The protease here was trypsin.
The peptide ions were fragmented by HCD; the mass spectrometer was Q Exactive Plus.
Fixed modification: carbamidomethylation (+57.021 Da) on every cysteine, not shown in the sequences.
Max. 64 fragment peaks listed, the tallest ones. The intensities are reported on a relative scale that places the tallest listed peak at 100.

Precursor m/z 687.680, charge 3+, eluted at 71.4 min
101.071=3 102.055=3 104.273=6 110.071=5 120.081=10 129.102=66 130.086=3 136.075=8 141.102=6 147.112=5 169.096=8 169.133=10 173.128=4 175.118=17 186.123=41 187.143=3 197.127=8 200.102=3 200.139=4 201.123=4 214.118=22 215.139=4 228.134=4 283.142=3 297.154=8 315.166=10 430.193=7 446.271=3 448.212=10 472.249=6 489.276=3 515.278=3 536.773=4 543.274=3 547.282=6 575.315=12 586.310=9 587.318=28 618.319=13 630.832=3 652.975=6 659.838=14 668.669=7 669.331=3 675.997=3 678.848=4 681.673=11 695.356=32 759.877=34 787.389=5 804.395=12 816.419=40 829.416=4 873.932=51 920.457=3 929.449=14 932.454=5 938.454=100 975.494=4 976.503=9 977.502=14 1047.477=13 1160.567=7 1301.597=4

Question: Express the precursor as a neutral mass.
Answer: The neutral mass is 2060.018 Da, from (m/z − 1.00728) × 3.

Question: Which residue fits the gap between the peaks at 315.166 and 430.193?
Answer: The match is aspartate (D): gap 115.027, residue mass 115.027.

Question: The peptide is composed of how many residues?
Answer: A total of 18 residues.

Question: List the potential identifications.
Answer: GKEDLEAFVERPDEASIR (confidence 99%)

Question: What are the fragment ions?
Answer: 175.118 (y1); 446.271 (y4); 575.315 (y5); 787.389 (y7); 472.249 (y8^2); 536.773 (y9^2); 586.310 (y10^2); 659.838 (y11^2); 695.356 (y12^2); 759.877 (y13^2); 816.419 (y14^2); 873.932 (y15^2); 938.454 (y16^2); 668.669 (y17^3); 186.123 (b2); 315.166 (b3); 430.193 (b4); 543.274 (b5); 929.449 (y16-18^2); 169.096 (b2-17); 297.154 (b3-18); 515.278 (a5); 681.673 (precursor-18^3); 173.128 (internal SI-28); 201.123 (internal SI); 102.055 (E immonium); 120.081 (F immonium)